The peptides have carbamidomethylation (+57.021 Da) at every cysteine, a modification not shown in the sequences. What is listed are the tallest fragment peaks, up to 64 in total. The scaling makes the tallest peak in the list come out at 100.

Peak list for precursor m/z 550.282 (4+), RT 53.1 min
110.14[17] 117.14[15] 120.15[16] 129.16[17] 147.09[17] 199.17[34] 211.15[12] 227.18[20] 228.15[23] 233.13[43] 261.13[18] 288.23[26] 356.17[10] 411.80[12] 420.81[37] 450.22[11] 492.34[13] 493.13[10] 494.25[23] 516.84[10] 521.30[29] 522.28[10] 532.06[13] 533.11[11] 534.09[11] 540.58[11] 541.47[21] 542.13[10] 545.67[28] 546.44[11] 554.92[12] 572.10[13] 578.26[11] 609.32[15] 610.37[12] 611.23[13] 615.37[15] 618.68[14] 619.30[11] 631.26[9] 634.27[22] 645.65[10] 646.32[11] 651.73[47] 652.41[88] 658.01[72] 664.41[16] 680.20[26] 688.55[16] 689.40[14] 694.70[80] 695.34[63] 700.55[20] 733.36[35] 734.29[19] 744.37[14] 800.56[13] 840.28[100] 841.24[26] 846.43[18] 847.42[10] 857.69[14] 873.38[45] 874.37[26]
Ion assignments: 147.09 (y1); 634.27 (y6); 733.36 (y7); 846.43 (y8); 492.34 (y9++); 578.26 (y11++); 664.41 (y13++); 800.56 (y16++); 857.69 (y17++); 658.01 (y19+++); 228.15 (b2); 356.17 (b3); 110.14 (imm. H); 734.29 (y7 13C); 847.42 (y8 13C)
Leading candidate: VQQENSGKGDTAHIVGSELTK
Estimated probability: 99%
Runners-up: -
Modifications: none
Chemical formula: C91H152N28O35
Calculated mass: 2197.0975 Da
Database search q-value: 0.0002
Species: Mus musculus
Stretches of unproven order: V1-Q2, S6-K8, G9-D10, T11-A12, G16-T20

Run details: The sample was sourced from Mus musculus. The sample: material: foetal testis; time: embryonic day 16.5; genotype: Spocd1 HA-tagged (Spocd1HA/+); treatment: benzonase; extract: anti-HA immunoprecipitation. The protease used was trypsin. Acquired on Orbitrap Fusion Lumos with HCD. Expect fragment mass errors of up to 0.5 m/z.